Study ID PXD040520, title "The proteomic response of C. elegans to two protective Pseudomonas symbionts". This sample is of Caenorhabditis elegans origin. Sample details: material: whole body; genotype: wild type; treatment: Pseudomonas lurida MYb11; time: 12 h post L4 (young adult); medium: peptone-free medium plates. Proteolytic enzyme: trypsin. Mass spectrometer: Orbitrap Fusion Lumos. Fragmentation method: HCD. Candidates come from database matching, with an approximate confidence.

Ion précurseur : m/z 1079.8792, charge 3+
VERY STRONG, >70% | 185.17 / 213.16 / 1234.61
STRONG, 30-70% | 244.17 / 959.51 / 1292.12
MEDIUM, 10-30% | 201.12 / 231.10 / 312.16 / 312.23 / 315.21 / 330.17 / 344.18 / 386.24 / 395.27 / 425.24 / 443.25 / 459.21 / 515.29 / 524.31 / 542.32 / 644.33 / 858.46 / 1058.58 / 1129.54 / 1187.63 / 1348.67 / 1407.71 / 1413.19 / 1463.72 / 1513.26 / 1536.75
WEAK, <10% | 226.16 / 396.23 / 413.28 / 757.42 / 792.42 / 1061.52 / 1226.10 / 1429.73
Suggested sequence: VIVTEIDPINALQAAMEGYEVTTLEEAAPK and a sodium ion in place of a proton (+21.982 Da), position not fixed by the fragments, 90%
Taxon: Caenorhabditis elegans
Ions assigned:
m/z 213.16: b2
m/z 185.17: a2
m/z 244.17: y2
m/z 959.51: y9
m/z 1292.12: y24++
m/z 1187.63: b11
m/z 1407.71: y13
m/z 1463.72: y27++
m/z 312.16: int. VTE-H2O
m/z 315.21: y3
m/z 524.31: b5-H2O
m/z 231.10: int. TE
m/z 1348.67: y25++
m/z 1058.58: y10
m/z 443.25: int. IVTE
m/z 312.23: b3
m/z 542.32: b5
m/z 644.33: y6
m/z 386.24: y4
m/z 330.17: int. VTE
m/z 1513.26: y28++
m/z 858.46: y8
m/z 201.12: int. VT
m/z 395.27: b4-H2O
m/z 515.29: y5
m/z 1536.75: y14
m/z 1413.19: y26++
m/z 344.18: int. TEI
m/z 413.28: b4
m/z 792.42: b7
m/z 396.23: int. PINA
m/z 226.16: y2-H2O
m/z 757.42: y7